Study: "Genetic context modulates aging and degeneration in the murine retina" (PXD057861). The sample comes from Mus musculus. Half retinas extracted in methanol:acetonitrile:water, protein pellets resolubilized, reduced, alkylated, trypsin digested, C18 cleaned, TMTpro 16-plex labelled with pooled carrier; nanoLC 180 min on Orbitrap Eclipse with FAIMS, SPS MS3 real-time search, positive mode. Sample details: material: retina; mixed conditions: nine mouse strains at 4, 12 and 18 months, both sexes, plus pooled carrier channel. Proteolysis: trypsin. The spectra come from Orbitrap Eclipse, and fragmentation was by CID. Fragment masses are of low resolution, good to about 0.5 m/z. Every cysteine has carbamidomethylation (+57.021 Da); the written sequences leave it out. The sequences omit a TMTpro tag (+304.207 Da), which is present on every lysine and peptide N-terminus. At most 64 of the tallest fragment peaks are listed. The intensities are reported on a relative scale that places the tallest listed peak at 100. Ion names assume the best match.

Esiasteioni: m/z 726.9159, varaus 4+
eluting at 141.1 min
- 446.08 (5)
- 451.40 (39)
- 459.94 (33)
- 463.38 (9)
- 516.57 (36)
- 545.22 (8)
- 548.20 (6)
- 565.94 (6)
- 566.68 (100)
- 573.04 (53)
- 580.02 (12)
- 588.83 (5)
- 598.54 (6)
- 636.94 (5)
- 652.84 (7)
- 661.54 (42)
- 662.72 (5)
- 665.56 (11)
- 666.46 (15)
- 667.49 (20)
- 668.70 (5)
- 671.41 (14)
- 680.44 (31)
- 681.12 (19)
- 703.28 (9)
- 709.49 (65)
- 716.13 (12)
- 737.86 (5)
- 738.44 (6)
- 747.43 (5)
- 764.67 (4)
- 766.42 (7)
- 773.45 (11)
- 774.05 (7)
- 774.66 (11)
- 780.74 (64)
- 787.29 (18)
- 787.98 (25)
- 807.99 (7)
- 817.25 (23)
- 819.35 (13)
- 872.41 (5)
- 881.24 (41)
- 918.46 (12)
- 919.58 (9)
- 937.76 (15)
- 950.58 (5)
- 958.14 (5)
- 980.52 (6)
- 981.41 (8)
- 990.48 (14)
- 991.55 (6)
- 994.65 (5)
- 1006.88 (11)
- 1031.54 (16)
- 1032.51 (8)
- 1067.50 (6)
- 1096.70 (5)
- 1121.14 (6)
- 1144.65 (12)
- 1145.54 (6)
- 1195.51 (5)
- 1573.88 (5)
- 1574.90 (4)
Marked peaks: 451.40 is y1, 665.56 is y3, 666.46 is y9^2, 716.13 is y10^2, 773.45 is y11^2, 817.25 is y12^2, 881.24 is y13^2, 937.76 is y14^2, 819.35 is b5, 918.46 is b6, 459.94 is b6^2, 1031.54 is b7, 516.57 is b7^2, 1144.65 is b8, 573.04 is b8^2, 680.44 is b10^2, 737.86 is b11^2, 1573.88 is b12, 787.29 is b12^2, 548.20 is y2-H2O, 807.99 is y12-H2O^2, 671.41 is b10-H2O^2, 919.58 is b6 13C, 1032.51 is b7 13C, 1145.54 is b8 13C, 1574.90 is b12 13C
ID: TAIDNVLIQSDVPIDLLDVDK
Confidence: high
Elemental formula: C117[13C]14H220N26[15N]4O42; Calculated monoisotopic mass: 2903.6352 Da; Explained intensity: 46%; Cleavages seen: 10 of 20; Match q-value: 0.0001; From protein: BBSome complex member BBS7 (Bbs7, Q8K2G4); Location: 402-422; Taxon: Mus musculus; Precursor neutral mass: 2903.634 Da